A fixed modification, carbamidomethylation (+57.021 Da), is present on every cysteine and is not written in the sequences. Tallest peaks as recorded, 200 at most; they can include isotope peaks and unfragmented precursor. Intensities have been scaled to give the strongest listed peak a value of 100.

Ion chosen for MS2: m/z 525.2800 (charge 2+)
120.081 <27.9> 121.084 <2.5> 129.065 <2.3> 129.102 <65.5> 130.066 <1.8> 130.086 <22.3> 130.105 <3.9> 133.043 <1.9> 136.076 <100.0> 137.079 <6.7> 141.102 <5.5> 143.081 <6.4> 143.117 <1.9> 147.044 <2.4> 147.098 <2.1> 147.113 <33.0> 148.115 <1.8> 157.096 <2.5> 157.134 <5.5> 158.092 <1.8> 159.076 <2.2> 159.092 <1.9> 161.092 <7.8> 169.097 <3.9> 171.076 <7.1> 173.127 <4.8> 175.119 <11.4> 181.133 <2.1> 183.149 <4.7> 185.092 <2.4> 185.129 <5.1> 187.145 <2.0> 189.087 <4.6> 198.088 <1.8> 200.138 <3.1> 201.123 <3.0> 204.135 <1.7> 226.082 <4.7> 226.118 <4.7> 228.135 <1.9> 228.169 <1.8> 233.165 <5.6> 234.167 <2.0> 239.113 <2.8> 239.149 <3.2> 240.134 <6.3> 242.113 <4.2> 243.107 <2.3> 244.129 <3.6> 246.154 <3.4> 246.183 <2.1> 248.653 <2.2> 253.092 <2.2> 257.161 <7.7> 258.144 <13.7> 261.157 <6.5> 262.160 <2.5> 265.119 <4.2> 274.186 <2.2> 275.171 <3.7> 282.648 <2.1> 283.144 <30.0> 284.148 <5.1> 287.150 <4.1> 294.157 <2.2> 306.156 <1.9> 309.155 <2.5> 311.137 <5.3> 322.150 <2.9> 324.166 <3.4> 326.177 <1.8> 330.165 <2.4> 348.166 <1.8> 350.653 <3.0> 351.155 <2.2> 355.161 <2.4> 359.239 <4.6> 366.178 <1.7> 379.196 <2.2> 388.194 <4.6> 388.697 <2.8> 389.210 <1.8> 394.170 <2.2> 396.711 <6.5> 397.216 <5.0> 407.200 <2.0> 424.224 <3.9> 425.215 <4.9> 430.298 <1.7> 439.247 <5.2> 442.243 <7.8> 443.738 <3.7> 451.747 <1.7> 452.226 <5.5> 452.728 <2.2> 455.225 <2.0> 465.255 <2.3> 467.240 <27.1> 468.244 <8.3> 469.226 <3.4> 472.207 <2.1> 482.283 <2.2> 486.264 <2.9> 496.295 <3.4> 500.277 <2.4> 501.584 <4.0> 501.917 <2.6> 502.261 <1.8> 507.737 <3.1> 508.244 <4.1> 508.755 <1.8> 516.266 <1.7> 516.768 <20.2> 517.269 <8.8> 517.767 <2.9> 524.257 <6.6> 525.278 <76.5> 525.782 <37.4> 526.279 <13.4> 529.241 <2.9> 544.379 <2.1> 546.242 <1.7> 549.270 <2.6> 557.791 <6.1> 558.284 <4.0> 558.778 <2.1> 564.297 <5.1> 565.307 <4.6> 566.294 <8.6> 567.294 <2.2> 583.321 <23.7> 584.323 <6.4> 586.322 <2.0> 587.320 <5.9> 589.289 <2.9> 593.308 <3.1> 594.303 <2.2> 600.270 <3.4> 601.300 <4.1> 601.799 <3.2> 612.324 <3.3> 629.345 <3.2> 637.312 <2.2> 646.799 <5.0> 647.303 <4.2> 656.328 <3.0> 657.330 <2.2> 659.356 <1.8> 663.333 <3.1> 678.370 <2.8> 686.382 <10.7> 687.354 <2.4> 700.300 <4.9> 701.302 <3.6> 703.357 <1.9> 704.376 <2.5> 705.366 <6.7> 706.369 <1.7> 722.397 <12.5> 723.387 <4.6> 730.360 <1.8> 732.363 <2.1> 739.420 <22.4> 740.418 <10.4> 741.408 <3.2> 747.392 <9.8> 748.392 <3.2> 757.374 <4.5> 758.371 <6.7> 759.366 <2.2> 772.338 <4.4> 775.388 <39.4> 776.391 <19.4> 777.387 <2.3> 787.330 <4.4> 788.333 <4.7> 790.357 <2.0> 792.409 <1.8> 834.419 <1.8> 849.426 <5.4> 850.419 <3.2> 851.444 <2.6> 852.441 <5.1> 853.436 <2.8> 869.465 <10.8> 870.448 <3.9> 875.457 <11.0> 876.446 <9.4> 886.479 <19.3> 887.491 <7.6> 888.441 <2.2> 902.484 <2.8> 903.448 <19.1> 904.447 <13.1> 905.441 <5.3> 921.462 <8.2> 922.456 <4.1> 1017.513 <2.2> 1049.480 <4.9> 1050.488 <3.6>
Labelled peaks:
imm F: 120.081
imm F iso1: 121.084
y1-H2O: 129.102
y1-NH3: 130.086
y1-H2O iso1: 130.105
imm Y: 136.076
imm Y iso1: 137.079
y1: 147.113
y1 iso1: 148.115
internal-NQ: 243.107
y2-H2O: 257.161
y2-NH3: 258.144
y2: 275.171
b4++: 282.648
a2: 283.144
a2 iso1: 284.148
internal-PPN: 309.155
b2: 311.137
b6-H2O++: 379.196
b6++: 388.194
b6++ iso1: 388.697
y3: 389.210
a3: 439.247
b7++: 452.226
b7++ iso1: 452.728
internal-RPPN: 465.255
b3: 467.240
b3 iso1: 468.244
y4: 486.264
precursor-H2O++: 516.266
precursor-NH3++: 516.768
precursor-NH3++ iso1: 517.269
precursor-NH3++ iso2: 517.767
precursor++: 525.278
precursor++ iso1: 525.782
precursor++ iso2: 526.279
b4: 564.297
y5-NH3: 566.294
y5-NH3 iso1: 567.294
y5: 583.321
y5 iso1: 584.323
y6-NH3: 722.397
y6: 739.420
y6 iso1: 740.418
a6: 747.392
a6 iso1: 748.392
b6-H2O: 757.374
b6-NH3: 758.371
b6: 775.388
b6 iso1: 776.391
y7-NH3: 869.465
a7: 875.457
y7: 886.479
y7 iso1: 887.491
b7: 903.448
b7 iso1: 904.447
Peptide call: YFRPPNQK
Conf.: 99%
Alternatives: -
PTMs: none
Formula: C49H72N14O12
Backbone bonds with an ion: 7 of 7
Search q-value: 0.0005
Species: Dicentrarchus labrax
Observed mass: 1048.545 Da
Cleavage: one end was not made by the enzyme
Stretches of unproven order: none

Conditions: The sample originates from Dicentrarchus labrax. Recorded for this sample: material: blood serum. Digest: trypsin. Run on Orbitrap Exploris 480.